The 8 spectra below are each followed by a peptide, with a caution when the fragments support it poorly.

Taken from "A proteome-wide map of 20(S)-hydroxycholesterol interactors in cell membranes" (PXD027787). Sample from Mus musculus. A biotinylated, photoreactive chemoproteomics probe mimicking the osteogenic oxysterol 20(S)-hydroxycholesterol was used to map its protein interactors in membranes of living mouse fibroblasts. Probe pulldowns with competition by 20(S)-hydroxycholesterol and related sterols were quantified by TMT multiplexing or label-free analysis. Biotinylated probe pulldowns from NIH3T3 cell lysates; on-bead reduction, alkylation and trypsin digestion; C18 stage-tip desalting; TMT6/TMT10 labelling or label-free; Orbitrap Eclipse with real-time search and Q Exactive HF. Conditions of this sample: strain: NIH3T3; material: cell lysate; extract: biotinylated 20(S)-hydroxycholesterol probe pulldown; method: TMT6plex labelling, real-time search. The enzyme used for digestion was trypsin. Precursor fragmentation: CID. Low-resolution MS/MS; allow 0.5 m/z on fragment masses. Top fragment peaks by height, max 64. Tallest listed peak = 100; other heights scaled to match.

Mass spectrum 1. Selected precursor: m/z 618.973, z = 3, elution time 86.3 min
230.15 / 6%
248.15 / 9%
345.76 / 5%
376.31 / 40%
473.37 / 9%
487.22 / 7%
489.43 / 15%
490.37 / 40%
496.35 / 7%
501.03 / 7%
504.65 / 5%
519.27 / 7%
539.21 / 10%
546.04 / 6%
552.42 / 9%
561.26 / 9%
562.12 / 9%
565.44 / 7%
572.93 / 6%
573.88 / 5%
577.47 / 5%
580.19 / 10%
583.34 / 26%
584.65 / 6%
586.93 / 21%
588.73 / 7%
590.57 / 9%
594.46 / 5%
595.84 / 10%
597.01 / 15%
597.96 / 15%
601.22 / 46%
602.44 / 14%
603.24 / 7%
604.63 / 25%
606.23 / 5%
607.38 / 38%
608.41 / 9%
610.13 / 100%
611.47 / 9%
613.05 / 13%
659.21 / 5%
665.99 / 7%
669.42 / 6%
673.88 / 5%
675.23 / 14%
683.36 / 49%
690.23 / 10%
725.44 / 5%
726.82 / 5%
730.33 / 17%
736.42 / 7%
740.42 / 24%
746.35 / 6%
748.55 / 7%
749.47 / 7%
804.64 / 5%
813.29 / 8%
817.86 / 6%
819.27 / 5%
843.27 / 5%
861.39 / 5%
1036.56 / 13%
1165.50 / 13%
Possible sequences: {"NDNAEEHLLEAENK(+229.16)": "possible"}
Ions assigned:
230.15 / 6% <b2>
248.15 / 9% <?>
345.76 / 5% <y4^2+>
376.31 / 40% <y1>
473.37 / 9% <y2-NH3>
487.22 / 7% <?>
489.43 / 15% <?>
490.37 / 40% <y2>
496.35 / 7% <?>
501.03 / 7% <?>
504.65 / 5% <?>
519.27 / 7% <?>
539.21 / 10% <?>
546.04 / 6% <?>
552.42 / 9% <?>
561.26 / 9% <?>
562.12 / 9% <?>
565.44 / 7% <?>
572.93 / 6% <?>
573.88 / 5% <?>
577.47 / 5% <?>
580.19 / 10% <?>
583.34 / 26% <?>
584.65 / 6% <?>
586.93 / 21% <?>
588.73 / 7% <?>
590.57 / 9% <?>
594.46 / 5% <?>
595.84 / 10% <?>
597.01 / 15% <?>
597.96 / 15% <?>
601.22 / 46% <?>
602.44 / 14% <?>
603.24 / 7% <?>
604.63 / 25% <?>
606.23 / 5% <?>
607.38 / 38% <?>
608.41 / 9% <?>
610.13 / 100% <?>
611.47 / 9% <?>
613.05 / 13% <precursor-H2O^3+>
659.21 / 5% <?>
665.99 / 7% <?>
669.42 / 6% <?>
673.88 / 5% <?>
675.23 / 14% <?>
683.36 / 49% <b12^2+>
690.23 / 10% <?>
725.44 / 5% <?>
726.82 / 5% <?>
730.33 / 17% <?>
736.42 / 7% <?>
740.42 / 24% <b13^2+>
746.35 / 6% <?>
748.55 / 7% <?>
749.47 / 7% <?>
804.64 / 5% <?>
813.29 / 8% <?>
817.86 / 6% <?>
819.27 / 5% <?>
843.27 / 5% <?>
861.39 / 5% <?>
1036.56 / 13% <b9>
1165.50 / 13% <b10>

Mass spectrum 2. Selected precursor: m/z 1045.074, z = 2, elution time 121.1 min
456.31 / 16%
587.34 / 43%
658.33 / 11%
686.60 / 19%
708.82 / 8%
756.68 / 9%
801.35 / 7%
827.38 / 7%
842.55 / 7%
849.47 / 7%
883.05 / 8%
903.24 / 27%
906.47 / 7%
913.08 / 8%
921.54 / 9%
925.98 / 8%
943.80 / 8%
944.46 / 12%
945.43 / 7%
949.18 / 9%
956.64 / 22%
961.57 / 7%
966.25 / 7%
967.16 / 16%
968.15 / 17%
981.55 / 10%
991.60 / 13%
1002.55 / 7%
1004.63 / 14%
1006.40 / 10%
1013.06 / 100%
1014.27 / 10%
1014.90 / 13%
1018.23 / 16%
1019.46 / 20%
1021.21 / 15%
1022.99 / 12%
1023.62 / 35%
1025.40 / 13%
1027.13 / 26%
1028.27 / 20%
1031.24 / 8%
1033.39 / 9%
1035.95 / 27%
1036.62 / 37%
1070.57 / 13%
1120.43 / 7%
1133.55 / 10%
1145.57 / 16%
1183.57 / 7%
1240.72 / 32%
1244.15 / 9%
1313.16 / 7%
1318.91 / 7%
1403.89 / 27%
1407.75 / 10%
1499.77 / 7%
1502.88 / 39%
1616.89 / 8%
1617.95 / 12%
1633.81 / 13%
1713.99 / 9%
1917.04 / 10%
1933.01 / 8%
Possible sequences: {"(+229.16)-IEDVYGLNGQIEH(+15.99)K(+229.16)": "likely"}
Ions assigned:
456.31 / 16% <?>
587.34 / 43% <b3>
658.33 / 11% <y3>
686.60 / 19% <b4>
708.82 / 8% <?>
756.68 / 9% <?>
801.35 / 7% <?>
827.38 / 7% <?>
842.55 / 7% <?>
849.47 / 7% <b5>
883.05 / 8% <?>
903.24 / 27% <?>
906.47 / 7% <b6>
913.08 / 8% <?>
921.54 / 9% <?>
925.98 / 8% <?>
943.80 / 8% <?>
944.46 / 12% <?>
945.43 / 7% <?>
949.18 / 9% <?>
956.64 / 22% <y6>
961.57 / 7% <?>
966.25 / 7% <?>
967.16 / 16% <?>
968.15 / 17% <?>
981.55 / 10% <?>
991.60 / 13% <a7>
1002.55 / 7% <b7-NH3>
1004.63 / 14% <?>
1006.40 / 10% <?>
1013.06 / 100% <?>
1014.27 / 10% <?>
1014.90 / 13% <?>
1018.23 / 16% <?>
1019.46 / 20% <b7>
1021.21 / 15% <?>
1022.99 / 12% <?>
1023.62 / 35% <?>
1025.40 / 13% <?>
1027.13 / 26% <?>
1028.27 / 20% <?>
1031.24 / 8% <?>
1033.39 / 9% <?>
1035.95 / 27% <precursor-H2O^2+>
1036.62 / 37% <?>
1070.57 / 13% <y7>
1120.43 / 7% <?>
1133.55 / 10% <b8>
1145.57 / 16% <?>
1183.57 / 7% <y8>
1240.72 / 32% <y9>
1244.15 / 9% <?>
1313.16 / 7% <?>
1318.91 / 7% <b10>
1403.89 / 27% <y10>
1407.75 / 10% <?>
1499.77 / 7% <?>
1502.88 / 39% <y11>
1616.89 / 8% <?>
1617.95 / 12% <y12>
1633.81 / 13% <?>
1713.99 / 9% <b13>
1917.04 / 10% <?>
1933.01 / 8% <?>

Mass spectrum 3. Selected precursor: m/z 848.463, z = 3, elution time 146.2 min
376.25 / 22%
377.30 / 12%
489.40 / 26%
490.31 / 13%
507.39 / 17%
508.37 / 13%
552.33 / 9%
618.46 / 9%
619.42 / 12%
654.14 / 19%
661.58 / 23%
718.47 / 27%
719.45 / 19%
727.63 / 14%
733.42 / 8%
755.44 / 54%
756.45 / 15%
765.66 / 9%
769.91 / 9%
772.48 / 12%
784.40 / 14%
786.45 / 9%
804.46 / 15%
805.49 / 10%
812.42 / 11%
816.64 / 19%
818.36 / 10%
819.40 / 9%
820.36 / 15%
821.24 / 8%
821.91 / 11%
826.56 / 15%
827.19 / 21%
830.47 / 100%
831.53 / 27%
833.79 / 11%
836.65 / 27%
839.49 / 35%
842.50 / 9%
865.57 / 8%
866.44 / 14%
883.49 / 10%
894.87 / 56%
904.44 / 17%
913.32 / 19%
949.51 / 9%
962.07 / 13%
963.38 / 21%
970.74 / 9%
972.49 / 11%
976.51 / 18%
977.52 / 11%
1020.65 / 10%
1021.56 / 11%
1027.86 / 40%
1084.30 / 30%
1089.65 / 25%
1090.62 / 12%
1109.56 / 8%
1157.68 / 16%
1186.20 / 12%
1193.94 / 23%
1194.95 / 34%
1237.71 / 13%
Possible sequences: {"(+229.16)-FIIDEELFGQTHQHELK(+229.16) at M+1": "confident"}
Ions assigned:
376.25 / 22% <y1>
377.30 / 12% <?>
489.40 / 26% <y2>
490.31 / 13% <?>
507.39 / 17% <?>
508.37 / 13% <?>
552.33 / 9% <?>
618.46 / 9% <y3>
619.42 / 12% <?>
654.14 / 19% <y9^2+>
661.58 / 23% <?>
718.47 / 27% <b4>
719.45 / 19% <?>
727.63 / 14% <y10^2+>
733.42 / 8% <?>
755.44 / 54% <y4>
756.45 / 15% <y4 isotope>
765.66 / 9% <?>
769.91 / 9% <?>
772.48 / 12% <?>
784.40 / 14% <y11^2+>
786.45 / 9% <?>
804.46 / 15% <?>
805.49 / 10% <?>
812.42 / 11% <?>
816.64 / 19% <?>
818.36 / 10% <?>
819.40 / 9% <?>
820.36 / 15% <?>
821.24 / 8% <?>
821.91 / 11% <?>
826.56 / 15% <?>
827.19 / 21% <?>
830.47 / 100% <b12^2+>
831.53 / 27% <?>
833.79 / 11% <?>
836.65 / 27% <?>
839.49 / 35% <y12-H2O^2+>
842.50 / 9% <?>
865.57 / 8% <y5-H2O>
866.44 / 14% <?>
883.49 / 10% <y5>
894.87 / 56% <b13^2+>
904.44 / 17% <?>
913.32 / 19% <y13^2+>
949.51 / 9% <?>
962.07 / 13% <?>
963.38 / 21% <?>
970.74 / 9% <y14^2+>
972.49 / 11% <?>
976.51 / 18% <b6>
977.52 / 11% <b6 isotope>
1020.65 / 10% <y6>
1021.56 / 11% <?>
1027.86 / 40% <b15^2+>
1084.30 / 30% <b16^2+>
1089.65 / 25% <b7>
1090.62 / 12% <b7 isotope>
1109.56 / 8% <?>
1157.68 / 16% <?>
1186.20 / 12% <?>
1193.94 / 23% <?>
1194.95 / 34% <?>
1237.71 / 13% <?>

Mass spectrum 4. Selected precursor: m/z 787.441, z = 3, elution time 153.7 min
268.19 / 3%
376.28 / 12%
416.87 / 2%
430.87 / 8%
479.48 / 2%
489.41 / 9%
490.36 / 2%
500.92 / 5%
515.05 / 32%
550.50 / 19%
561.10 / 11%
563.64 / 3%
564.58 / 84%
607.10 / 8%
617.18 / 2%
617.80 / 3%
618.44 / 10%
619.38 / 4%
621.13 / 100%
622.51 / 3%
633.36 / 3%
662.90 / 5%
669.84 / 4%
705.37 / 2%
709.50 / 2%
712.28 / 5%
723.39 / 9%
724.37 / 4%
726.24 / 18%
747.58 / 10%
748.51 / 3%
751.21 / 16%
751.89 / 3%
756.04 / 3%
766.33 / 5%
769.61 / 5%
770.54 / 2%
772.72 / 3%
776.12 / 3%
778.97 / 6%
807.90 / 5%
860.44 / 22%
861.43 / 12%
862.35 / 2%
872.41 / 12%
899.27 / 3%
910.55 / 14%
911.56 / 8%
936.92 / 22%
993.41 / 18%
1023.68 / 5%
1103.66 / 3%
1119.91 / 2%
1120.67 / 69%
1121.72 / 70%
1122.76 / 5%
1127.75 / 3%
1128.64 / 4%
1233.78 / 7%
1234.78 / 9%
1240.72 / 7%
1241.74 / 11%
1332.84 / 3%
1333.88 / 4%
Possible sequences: {"(+229.16)-SFVC(+57.02)HPAVLPIYEELK(+229.16)": "confident"}
Ions assigned:
268.19 / 3% <?>
376.28 / 12% <y1>
416.87 / 2% <?>
430.87 / 8% <b5^2+>
479.48 / 2% <?>
489.41 / 9% <y2>
490.36 / 2% <y2 isotope>
500.92 / 5% <?>
515.05 / 32% <b7^2+>
550.50 / 19% <?>
561.10 / 11% <y7^2+>
563.64 / 3% <?>
564.58 / 84% <b8^2+>
607.10 / 8% <?>
617.18 / 2% <?>
617.80 / 3% <?>
618.44 / 10% <y3>
619.38 / 4% <y3 isotope>
621.13 / 100% <b9^2+>
622.51 / 3% <?>
633.36 / 3% <?>
662.90 / 5% <?>
669.84 / 4% <?>
705.37 / 2% <b4-H2O>
709.50 / 2% <?>
712.28 / 5% <?>
723.39 / 9% <b4>
724.37 / 4% <b4 isotope>
726.24 / 18% <b11^2+>
747.58 / 10% <y4>
748.51 / 3% <y4 isotope>
751.21 / 16% <y11^2+>
751.89 / 3% <?>
756.04 / 3% <?>
766.33 / 5% <?>
769.61 / 5% <?>
770.54 / 2% <?>
772.72 / 3% <?>
776.12 / 3% <?>
778.97 / 6% <?>
807.90 / 5% <?>
860.44 / 22% <b5>
861.43 / 12% <b5 isotope>
862.35 / 2% <?>
872.41 / 12% <b13^2+>
899.27 / 3% <?>
910.55 / 14% <y5>
911.56 / 8% <y5 isotope>
936.92 / 22% <b14^2+>
993.41 / 18% <b15^2+>
1023.68 / 5% <y6>
1103.66 / 3% <y7-NH3>
1119.91 / 2% <?>
1120.67 / 69% <y7>
1121.72 / 70% <?>
1122.76 / 5% <?>
1127.75 / 3% <b8>
1128.64 / 4% <?>
1233.78 / 7% <y8>
1234.78 / 9% <?>
1240.72 / 7% <b9>
1241.74 / 11% <?>
1332.84 / 3% <y9>
1333.88 / 4% <y9 isotope>

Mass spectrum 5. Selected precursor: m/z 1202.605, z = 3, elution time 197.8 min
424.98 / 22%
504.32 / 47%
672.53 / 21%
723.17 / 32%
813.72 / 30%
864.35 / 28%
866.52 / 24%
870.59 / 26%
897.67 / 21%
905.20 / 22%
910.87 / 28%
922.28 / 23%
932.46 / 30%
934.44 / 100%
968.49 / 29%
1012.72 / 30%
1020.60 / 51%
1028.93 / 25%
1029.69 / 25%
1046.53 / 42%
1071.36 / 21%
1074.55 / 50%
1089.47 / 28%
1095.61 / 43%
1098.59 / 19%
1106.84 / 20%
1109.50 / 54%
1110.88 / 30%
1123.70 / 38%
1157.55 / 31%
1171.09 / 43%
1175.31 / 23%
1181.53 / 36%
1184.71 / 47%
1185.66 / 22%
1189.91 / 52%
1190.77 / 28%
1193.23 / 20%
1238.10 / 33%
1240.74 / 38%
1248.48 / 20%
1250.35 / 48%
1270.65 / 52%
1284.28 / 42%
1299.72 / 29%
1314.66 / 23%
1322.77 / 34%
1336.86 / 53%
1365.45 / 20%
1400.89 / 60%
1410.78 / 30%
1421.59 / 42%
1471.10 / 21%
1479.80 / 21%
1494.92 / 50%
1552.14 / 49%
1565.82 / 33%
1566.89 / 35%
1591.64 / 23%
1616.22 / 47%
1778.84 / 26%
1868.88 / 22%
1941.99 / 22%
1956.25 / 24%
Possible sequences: {"(+229.16)-LFSASEFEDPIVGEDIEC(+57.02)ANSMGLFLQK(+229.16) at M+1": "probable"}
Ions assigned:
424.98 / 22% <?>
504.32 / 47% <y2>
672.53 / 21% <?>
723.17 / 32% <?>
813.72 / 30% <?>
864.35 / 28% <b6>
866.52 / 24% <?>
870.59 / 26% <y13^2+>
897.67 / 21% <?>
905.20 / 22% <?>
910.87 / 28% <?>
922.28 / 23% <?>
932.46 / 30% <?>
934.44 / 100% <y6>
968.49 / 29% <?>
1012.72 / 30% <?>
1020.60 / 51% <?>
1028.93 / 25% <?>
1029.69 / 25% <?>
1046.53 / 42% <?>
1071.36 / 21% <?>
1074.55 / 50% <?>
1089.47 / 28% <?>
1095.61 / 43% <?>
1098.59 / 19% <?>
1106.84 / 20% <?>
1109.50 / 54% <?>
1110.88 / 30% <?>
1123.70 / 38% <?>
1157.55 / 31% <?>
1171.09 / 43% <?>
1175.31 / 23% <?>
1181.53 / 36% <?>
1184.71 / 47% <?>
1185.66 / 22% <?>
1189.91 / 52% <?>
1190.77 / 28% <?>
1193.23 / 20% <?>
1238.10 / 33% <?>
1240.74 / 38% <?>
1248.48 / 20% <?>
1250.35 / 48% <?>
1270.65 / 52% <b21^2+>
1284.28 / 42% <?>
1299.72 / 29% <?>
1314.66 / 23% <?>
1322.77 / 34% <?>
1336.86 / 53% <?>
1365.45 / 20% <?>
1400.89 / 60% <?>
1410.78 / 30% <?>
1421.59 / 42% <b24^2+>
1471.10 / 21% <?>
1479.80 / 21% <?>
1494.92 / 50% <b25^2+>
1552.14 / 49% <?>
1565.82 / 33% <?>
1566.89 / 35% <?>
1591.64 / 23% <?>
1616.22 / 47% <?>
1778.84 / 26% <?>
1868.88 / 22% <?>
1941.99 / 22% <?>
1956.25 / 24% <?>

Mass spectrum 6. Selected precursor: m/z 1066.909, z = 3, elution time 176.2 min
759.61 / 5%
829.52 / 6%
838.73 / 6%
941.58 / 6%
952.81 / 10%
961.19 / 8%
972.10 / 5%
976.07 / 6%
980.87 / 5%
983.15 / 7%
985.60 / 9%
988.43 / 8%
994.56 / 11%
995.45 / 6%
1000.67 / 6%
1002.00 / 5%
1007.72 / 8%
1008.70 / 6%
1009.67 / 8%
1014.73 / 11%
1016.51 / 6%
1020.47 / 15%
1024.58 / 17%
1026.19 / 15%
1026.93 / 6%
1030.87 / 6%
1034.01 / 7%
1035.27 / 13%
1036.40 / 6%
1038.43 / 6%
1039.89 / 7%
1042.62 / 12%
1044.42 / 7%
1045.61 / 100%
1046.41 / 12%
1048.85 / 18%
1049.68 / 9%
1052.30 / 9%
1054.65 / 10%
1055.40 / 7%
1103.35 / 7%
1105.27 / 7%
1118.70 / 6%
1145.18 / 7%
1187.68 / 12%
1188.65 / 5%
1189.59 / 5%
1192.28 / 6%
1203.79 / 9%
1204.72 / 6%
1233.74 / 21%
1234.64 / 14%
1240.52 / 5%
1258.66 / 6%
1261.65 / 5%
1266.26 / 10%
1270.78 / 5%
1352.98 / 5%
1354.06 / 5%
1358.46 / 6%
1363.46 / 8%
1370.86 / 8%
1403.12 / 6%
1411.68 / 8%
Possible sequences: {"(+229.16)-YSALDTNPLSLYIM(+15.99)HPFWNTIVK(+229.16) at M+1": "possible"}
Ions assigned:
759.61 / 5% <?>
829.52 / 6% <?>
838.73 / 6% <?>
941.58 / 6% <?>
952.81 / 10% <?>
961.19 / 8% <?>
972.10 / 5% <?>
976.07 / 6% <?>
980.87 / 5% <?>
983.15 / 7% <?>
985.60 / 9% <?>
988.43 / 8% <?>
994.56 / 11% <b7>
995.45 / 6% <b7 isotope>
1000.67 / 6% <?>
1002.00 / 5% <?>
1007.72 / 8% <?>
1008.70 / 6% <?>
1009.67 / 8% <?>
1014.73 / 11% <?>
1016.51 / 6% <?>
1020.47 / 15% <?>
1024.58 / 17% <?>
1026.19 / 15% <?>
1026.93 / 6% <?>
1030.87 / 6% <?>
1034.01 / 7% <?>
1035.27 / 13% <?>
1036.40 / 6% <?>
1038.43 / 6% <?>
1039.89 / 7% <?>
1042.62 / 12% <?>
1044.42 / 7% <?>
1045.61 / 100% <?>
1046.41 / 12% <?>
1048.85 / 18% <?>
1049.68 / 9% <?>
1052.30 / 9% <?>
1054.65 / 10% <?>
1055.40 / 7% <?>
1103.35 / 7% <?>
1105.27 / 7% <?>
1118.70 / 6% <y7-H2O>
1145.18 / 7% <?>
1187.68 / 12% <b9-NH3>
1188.65 / 5% <b9-NH3 isotope>
1189.59 / 5% <?>
1192.28 / 6% <?>
1203.79 / 9% <?>
1204.72 / 6% <?>
1233.74 / 21% <y8>
1234.64 / 14% <y8 isotope>
1240.52 / 5% <?>
1258.66 / 6% <?>
1261.65 / 5% <?>
1266.26 / 10% <?>
1270.78 / 5% <?>
1352.98 / 5% <?>
1354.06 / 5% <?>
1358.46 / 6% <?>
1363.46 / 8% <?>
1370.86 / 8% <y9>
1403.12 / 6% <?>
1411.68 / 8% <b22^2+>

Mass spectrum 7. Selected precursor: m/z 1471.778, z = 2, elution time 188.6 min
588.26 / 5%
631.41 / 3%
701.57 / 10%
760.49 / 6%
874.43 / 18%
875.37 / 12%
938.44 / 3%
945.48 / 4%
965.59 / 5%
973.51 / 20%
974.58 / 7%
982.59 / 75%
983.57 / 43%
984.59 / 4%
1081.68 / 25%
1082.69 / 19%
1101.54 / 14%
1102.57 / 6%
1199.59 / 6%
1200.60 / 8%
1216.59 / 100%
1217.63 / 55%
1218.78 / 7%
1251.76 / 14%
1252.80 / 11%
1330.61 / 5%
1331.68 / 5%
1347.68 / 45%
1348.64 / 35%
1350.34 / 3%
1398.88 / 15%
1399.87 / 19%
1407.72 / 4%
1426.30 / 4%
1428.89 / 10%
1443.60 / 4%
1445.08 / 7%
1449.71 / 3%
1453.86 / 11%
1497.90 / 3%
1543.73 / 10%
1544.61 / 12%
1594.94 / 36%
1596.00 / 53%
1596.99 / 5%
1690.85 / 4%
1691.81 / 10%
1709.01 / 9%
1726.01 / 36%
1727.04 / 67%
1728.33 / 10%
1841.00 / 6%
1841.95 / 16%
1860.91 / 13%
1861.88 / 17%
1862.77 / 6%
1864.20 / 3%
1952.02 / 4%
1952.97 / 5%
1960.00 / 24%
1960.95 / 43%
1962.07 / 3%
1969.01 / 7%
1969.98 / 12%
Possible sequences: {"(+229.16)-LQC(+57.02)ENVQDMPVFGIVPAIIQTPSR at M+1": "confident"}
Ions assigned:
588.26 / 5% <y5>
631.41 / 3% <b3>
701.57 / 10% <y6>
760.49 / 6% <b4>
874.43 / 18% <b5>
875.37 / 12% <b5 isotope>
938.44 / 3% <?>
945.48 / 4% <a6>
965.59 / 5% <y9-NH3>
973.51 / 20% <b6>
974.58 / 7% <b6 isotope>
982.59 / 75% <y9>
983.57 / 43% <y9 isotope>
984.59 / 4% <?>
1081.68 / 25% <y10>
1082.69 / 19% <y10 isotope>
1101.54 / 14% <b7>
1102.57 / 6% <b7 isotope>
1199.59 / 6% <b8-NH3>
1200.60 / 8% <?>
1216.59 / 100% <b8>
1217.63 / 55% <b8 isotope>
1218.78 / 7% <?>
1251.76 / 14% <y12>
1252.80 / 11% <y12 isotope>
1330.61 / 5% <b9-NH3>
1331.68 / 5% <b9-NH3 isotope>
1347.68 / 45% <b9>
1348.64 / 35% <b9 isotope>
1350.34 / 3% <?>
1398.88 / 15% <y13>
1399.87 / 19% <?>
1407.72 / 4% <?>
1426.30 / 4% <?>
1428.89 / 10% <?>
1443.60 / 4% <?>
1445.08 / 7% <?>
1449.71 / 3% <?>
1453.86 / 11% <?>
1497.90 / 3% <y14>
1543.73 / 10% <b11>
1544.61 / 12% <b11 isotope>
1594.94 / 36% <y15>
1596.00 / 53% <?>
1596.99 / 5% <?>
1690.85 / 4% <b12>
1691.81 / 10% <?>
1709.01 / 9% <y16-NH3>
1726.01 / 36% <y16>
1727.04 / 67% <?>
1728.33 / 10% <?>
1841.00 / 6% <y17>
1841.95 / 16% <?>
1860.91 / 13% <b14>
1861.88 / 17% <b14 isotope>
1862.77 / 6% <?>
1864.20 / 3% <?>
1952.02 / 4% <y18-NH3>
1952.97 / 5% <y18-NH3 isotope>
1960.00 / 24% <b15>
1960.95 / 43% <?>
1962.07 / 3% <?>
1969.01 / 7% <y18>
1969.98 / 12% <?>

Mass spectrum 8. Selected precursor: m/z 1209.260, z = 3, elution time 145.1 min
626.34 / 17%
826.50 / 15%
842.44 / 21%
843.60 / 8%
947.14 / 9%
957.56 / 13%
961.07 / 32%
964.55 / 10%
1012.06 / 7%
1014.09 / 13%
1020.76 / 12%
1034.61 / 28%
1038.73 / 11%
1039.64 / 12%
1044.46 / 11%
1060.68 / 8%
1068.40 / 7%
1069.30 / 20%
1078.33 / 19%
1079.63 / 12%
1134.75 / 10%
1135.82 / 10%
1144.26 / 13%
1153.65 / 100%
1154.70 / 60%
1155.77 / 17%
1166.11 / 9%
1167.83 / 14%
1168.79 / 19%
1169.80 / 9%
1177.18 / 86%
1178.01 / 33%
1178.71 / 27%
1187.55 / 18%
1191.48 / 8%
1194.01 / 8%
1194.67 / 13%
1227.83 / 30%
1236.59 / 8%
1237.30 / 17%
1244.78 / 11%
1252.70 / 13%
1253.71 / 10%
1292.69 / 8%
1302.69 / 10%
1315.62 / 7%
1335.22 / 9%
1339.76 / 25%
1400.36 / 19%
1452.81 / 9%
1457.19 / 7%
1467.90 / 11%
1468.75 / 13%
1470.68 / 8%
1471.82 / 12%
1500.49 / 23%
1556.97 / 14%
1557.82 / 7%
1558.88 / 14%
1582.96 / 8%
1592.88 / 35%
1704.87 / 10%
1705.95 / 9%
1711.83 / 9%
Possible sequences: {"(+229.16)-SGTH(+15.99)TLPVEQGDMQGHFSMSVPVESDIAPVAR at M+1": "unlikely", "(+229.16)-SGTHTLPVEQGDM(+15.99)QGHFSMSVPVESDIAPVAR at M+1": "unlikely", "(+229.16)-SGTHTLPVEQ(+0.98)GDM(+15.99)QGHFSMSVPVESDIAPVAR": "unlikely", "(+229.16)-SGTHTLP(+15.99)VEQGDMQGHFSMSVPVESDIAPVAR at M+1": "unlikely"}
Ions assigned (top candidate):
626.34 / 17% <y6>
826.50 / 15% <?>
842.44 / 21% <b6>
843.60 / 8% <b6 isotope>
947.14 / 9% <?>
957.56 / 13% <y9>
961.07 / 32% <b16^2+>
964.55 / 10% <?>
1012.06 / 7% <?>
1014.09 / 13% <y19^2+>
1020.76 / 12% <?>
1034.61 / 28% <b17^2+>
1038.73 / 11% <?>
1039.64 / 12% <?>
1044.46 / 11% <?>
1060.68 / 8% <?>
1068.40 / 7% <?>
1069.30 / 20% <?>
1078.33 / 19% <b18^2+>
1079.63 / 12% <y20^2+>
1134.75 / 10% <b19-H2O^2+>
1135.82 / 10% <?>
1144.26 / 13% <?>
1153.65 / 100% <y11>
1154.70 / 60% <y11 isotope>
1155.77 / 17% <?>
1166.11 / 9% <?>
1167.83 / 14% <?>
1168.79 / 19% <?>
1169.80 / 9% <?>
1177.18 / 86% <?>
1178.01 / 33% <?>
1178.71 / 27% <?>
1187.55 / 18% <?>
1191.48 / 8% <?>
1194.01 / 8% <?>
1194.67 / 13% <?>
1227.83 / 30% <b21-H2O^2+>
1236.59 / 8% <b21^2+>
1237.30 / 17% <?>
1244.78 / 11% <?>
1252.70 / 13% <y12>
1253.71 / 10% <y12 isotope>
1292.69 / 8% <?>
1302.69 / 10% <?>
1315.62 / 7% <?>
1335.22 / 9% <?>
1339.76 / 25% <y13>
1400.36 / 19% <?>
1452.81 / 9% <y14-H2O>
1457.19 / 7% <?>
1467.90 / 11% <?>
1468.75 / 13% <?>
1470.68 / 8% <y14>
1471.82 / 12% <?>
1500.49 / 23% <b26^2+>
1556.97 / 14% <b27^2+>
1557.82 / 7% <y15>
1558.88 / 14% <?>
1582.96 / 8% <?>
1592.88 / 35% <?>
1704.87 / 10% <y16>
1705.95 / 9% <y16 isotope>
1711.83 / 9% <?>